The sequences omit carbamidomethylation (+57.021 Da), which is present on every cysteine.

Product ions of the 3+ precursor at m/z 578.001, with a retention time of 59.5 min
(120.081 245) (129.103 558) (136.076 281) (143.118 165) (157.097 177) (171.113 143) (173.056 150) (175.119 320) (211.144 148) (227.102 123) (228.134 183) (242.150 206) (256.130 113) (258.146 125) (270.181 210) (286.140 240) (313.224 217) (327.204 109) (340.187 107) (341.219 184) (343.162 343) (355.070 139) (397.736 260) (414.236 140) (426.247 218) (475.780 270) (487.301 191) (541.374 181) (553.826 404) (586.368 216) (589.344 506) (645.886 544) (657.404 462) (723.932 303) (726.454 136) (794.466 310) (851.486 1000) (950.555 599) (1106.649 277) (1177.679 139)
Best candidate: DGLGVLAGVVGHAVAQLR
Est. probability: 99%
Modified residues: none | Chemical formula: C76H130N24O22 | Share of listed intensity explained: 83% | Bond coverage: 13 of 17 | Protein: Molybdenum cofactor biosynthesis protein (moaB, Q0RC13) | Precursor neutral mass: 1730.981 Da | Order taken from the database: D1-G2, G8-V9, A15-L17
Peak annotations: 129.103 int. GV-CO | 143.118 int. GL-CO | 157.097 int. GV | 171.113 int. GL | 173.056 b2 | 175.119 y1 | 228.134 int. GLG | 242.150 int. QL | 258.146 a3 | 270.181 int. LGV | 286.140 b3 | 327.204 int. GLGV | 341.219 int. GVLA | 343.162 b4 | 397.736 y7 2+ | 426.247 y8 2+ | 475.780 y9 2+ | 487.301 y4 | 553.826 y11 2+ | 586.368 y5 | 589.344 y12 2+ | 645.886 y13 2+ | 657.404 y6 | 723.932 y15 2+ | 794.466 y7 | 851.486 y8 | 950.555 y9 | 1106.649 y11 | 1177.679 y12

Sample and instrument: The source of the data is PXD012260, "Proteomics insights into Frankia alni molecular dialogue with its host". Sample species: Frankia alni ACN14a. Experimental condition: strain: ACN14a. The enzyme used for digestion was trypsin. Instrument | Q Exactive.